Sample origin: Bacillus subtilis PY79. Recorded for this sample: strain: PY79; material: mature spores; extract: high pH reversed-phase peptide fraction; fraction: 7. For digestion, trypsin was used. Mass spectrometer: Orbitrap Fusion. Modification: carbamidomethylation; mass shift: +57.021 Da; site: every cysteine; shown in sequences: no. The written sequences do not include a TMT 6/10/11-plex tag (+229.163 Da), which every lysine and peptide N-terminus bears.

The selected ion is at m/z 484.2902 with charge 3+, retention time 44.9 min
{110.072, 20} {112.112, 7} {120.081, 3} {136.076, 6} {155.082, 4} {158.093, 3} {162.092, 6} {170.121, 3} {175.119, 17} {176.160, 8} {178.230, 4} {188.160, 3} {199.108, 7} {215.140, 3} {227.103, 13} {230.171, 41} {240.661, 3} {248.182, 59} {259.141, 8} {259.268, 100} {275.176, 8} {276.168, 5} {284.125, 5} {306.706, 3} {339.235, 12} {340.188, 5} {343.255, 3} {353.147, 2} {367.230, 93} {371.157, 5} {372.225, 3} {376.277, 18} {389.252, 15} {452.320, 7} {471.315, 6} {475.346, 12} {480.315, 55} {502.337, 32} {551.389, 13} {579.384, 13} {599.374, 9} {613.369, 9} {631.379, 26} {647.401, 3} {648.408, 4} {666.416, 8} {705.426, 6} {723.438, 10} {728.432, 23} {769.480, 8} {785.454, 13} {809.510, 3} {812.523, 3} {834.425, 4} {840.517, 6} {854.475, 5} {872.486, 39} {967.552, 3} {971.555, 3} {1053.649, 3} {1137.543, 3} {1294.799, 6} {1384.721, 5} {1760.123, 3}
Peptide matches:
1. HLVSGPEIITR, confident
Modified residues: only the fixed ones
Elemental formula: C62[13C]4H112N17[15N]O18
Calculated mass: 1449.8507 Da
Explained intensity: 63%
Backbone bonds with an ion: 10 of 10
Source protein: Ribonuclease J2 (rnjB, O31760)
Residues: 479-489
Precursor neutral mass: 1449.849 Da
Residues whose order the peaks leave open: none
Labelled peaks:
367.230,b1
480.315,b2
230.171,whole tag
872.486,y8
502.337,y4
631.379,y5
728.432,y6
110.072,immonium H
175.119,y1
389.252,y3
785.454,y7
551.389,a3
227.103,internal-PE
579.384,b3
339.235,a1
723.438,b5
613.369,y5-H2O
666.416,b4
259.141,y2-NH3
452.320,a2
199.108,internal-PE-CO
705.426,b5-H2O
371.157,internal-SGPE
284.125,internal-GPE
276.168,y2
854.475,y8-H2O
340.188,internal-PEI
155.082,internal-GP
648.408,b4-H2O
240.661,b2^2+
158.093,y1-NH3
372.225,y3-NH3
971.555,y9
215.140,internal-IT